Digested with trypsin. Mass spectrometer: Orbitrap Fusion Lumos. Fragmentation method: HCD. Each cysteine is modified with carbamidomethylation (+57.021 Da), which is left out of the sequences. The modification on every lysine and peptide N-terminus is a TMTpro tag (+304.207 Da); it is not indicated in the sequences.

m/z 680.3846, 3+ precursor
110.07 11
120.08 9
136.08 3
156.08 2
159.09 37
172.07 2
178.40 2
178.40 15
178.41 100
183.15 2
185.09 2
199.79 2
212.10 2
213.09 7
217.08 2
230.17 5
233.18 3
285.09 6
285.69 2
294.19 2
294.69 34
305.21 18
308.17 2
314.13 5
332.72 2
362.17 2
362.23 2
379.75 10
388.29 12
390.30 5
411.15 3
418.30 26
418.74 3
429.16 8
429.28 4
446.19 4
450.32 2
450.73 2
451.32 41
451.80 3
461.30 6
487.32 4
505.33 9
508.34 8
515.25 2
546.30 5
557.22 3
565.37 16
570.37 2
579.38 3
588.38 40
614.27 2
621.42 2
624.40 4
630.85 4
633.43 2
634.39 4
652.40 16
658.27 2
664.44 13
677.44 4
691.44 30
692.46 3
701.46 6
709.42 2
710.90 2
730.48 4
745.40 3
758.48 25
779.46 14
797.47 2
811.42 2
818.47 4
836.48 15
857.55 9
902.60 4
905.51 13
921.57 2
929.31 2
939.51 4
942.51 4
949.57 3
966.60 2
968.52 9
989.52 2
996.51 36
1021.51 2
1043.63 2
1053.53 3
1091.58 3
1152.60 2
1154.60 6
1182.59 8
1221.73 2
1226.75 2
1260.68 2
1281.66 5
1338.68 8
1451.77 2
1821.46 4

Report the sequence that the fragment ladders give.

Precursor neutral mass is 2038.132 Da (m/z 680.3846, charge state 3+).

y series, C-terminal end first, starting from the mass of water plus a proton (19.018):
y1 451.32: +432.30 = K(+304.21)
y2 588.38: +137.06 = H
y3 701.46: +113.08 = L/I
y4 758.48: +57.02 = G
y5 857.55: +99.07 = V
y6 1043.63: +186.08 = W
y8 1260.68: +217.05 = a gap consistent with C(+57.02) + G
Mass difference, last y ion to MH+: 778.46 = an unassigned stretch

b ions in order from the N-terminus, measured from a proton (1.007):
b1 418.30: +417.29 = L/I with the terminal +304.21
b2 565.37: +147.07 = F
b3 664.44: +99.07 = V
b4 779.46: +115.02 = perhaps D
b5 836.48: +57.02 = G
b6 996.51: +160.03 = C(+57.02)
b7 1182.59: +186.08 = W
b8 1281.66: +99.07 = V
b9 1338.68: +57.02 = G
b10 1451.77: +113.09 = L/I
How far from the last b ion to MH+ minus water? 569.36 = a gap consistent with H + K(+304.21)

Partial sequence: LFV<gap 115.02>GCWVGLHK. Mass does not tell L from I, so L stands for either.

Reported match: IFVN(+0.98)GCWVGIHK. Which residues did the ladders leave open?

Gap 115.02 -> N(+0.98) (115.027)
Peptide mass: 2038.132 Da (calculated).

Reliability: almost certain
Assigned peaks: Imm-H (110.07), Imm-F (120.08), Imm-W (159.09), y2++ (294.69), intact tag (305.21), internal GIH (308.17), internal FVN(+0.98) (362.17), y4++ (379.75), a1 (390.30), b1 (418.30), y5++ (429.28), internal CWV (446.19), y1 (451.32), b2 (565.37), y2-H2O (570.37), y2 (588.38), y8++ (630.85), b3 (664.44), y3 (701.46), y4 (758.48), b4 (779.46), y11++ (811.42), b5-H2O (818.47), b5 (836.48), y5 (857.55), a6 (968.52), b6 (996.51), y6 (1043.63), a7 (1154.60), b7 (1182.59), y8 (1260.68), b8 (1281.66), b9 (1338.68), b10 (1451.77)